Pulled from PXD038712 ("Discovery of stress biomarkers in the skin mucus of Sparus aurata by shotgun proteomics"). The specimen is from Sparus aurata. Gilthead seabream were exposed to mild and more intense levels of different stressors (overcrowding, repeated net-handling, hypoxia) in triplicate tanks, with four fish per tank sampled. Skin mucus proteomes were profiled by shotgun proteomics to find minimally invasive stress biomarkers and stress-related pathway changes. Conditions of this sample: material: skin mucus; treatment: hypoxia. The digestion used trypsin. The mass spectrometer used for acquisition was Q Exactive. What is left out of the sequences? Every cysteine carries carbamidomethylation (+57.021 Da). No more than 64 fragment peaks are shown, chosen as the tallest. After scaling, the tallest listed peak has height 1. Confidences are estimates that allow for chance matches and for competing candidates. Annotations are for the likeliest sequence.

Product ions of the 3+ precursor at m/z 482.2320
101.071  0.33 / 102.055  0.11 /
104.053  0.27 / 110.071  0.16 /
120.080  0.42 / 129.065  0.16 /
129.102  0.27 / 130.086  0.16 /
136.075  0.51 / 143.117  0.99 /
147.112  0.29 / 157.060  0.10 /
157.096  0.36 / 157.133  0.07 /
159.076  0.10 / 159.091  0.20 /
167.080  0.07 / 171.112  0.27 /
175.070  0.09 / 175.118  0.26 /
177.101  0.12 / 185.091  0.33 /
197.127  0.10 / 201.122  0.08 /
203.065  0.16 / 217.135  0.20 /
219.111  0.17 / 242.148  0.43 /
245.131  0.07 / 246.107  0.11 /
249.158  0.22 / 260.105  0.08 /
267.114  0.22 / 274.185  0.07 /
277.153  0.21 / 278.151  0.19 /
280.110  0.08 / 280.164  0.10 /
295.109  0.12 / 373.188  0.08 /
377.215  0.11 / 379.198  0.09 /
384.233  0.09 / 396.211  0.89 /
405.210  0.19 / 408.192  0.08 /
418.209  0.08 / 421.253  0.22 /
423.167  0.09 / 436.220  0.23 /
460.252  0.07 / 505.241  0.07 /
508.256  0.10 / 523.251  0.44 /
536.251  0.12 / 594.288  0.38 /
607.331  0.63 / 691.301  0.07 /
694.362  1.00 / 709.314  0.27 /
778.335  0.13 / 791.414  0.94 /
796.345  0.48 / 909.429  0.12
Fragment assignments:
- 101.071: a2
- 104.053: Imm-M
- 129.065: b2
- 129.102: y1-H2O
- 130.086: y1-NH3
- 136.075: Imm-Y
- 147.112: y1
- 242.148: b3
- 246.107: SGT internal
- 278.151: y2
- 377.215: a4
- 379.198: y3
- 405.210: b4
- 408.192: LYM internal
- 418.209: y4-H2O
- 436.220: y4
- 505.241: y5-H2O
- 508.256: a5
- 523.251: y5
- 536.251: b5
- 594.288: y6
- 691.301: y7-H2O
- 709.314: y7
- 778.335: y8-H2O
- 796.345: y8
- 909.429: y9
Candidates: {"GALYMISDASGTMK": "firm, 99%"}
Molecular formula: C61H101N15O21S2
Calculated monoisotopic mass: 1443.6738 Da
Error: +0.3 ppm
Explained intensity: 37%
From protein: Scinderin like b (scinlb, A0A671XT38)
Observed mass: 1443.674 Da
Order not fixed by the main ion series: G1-A2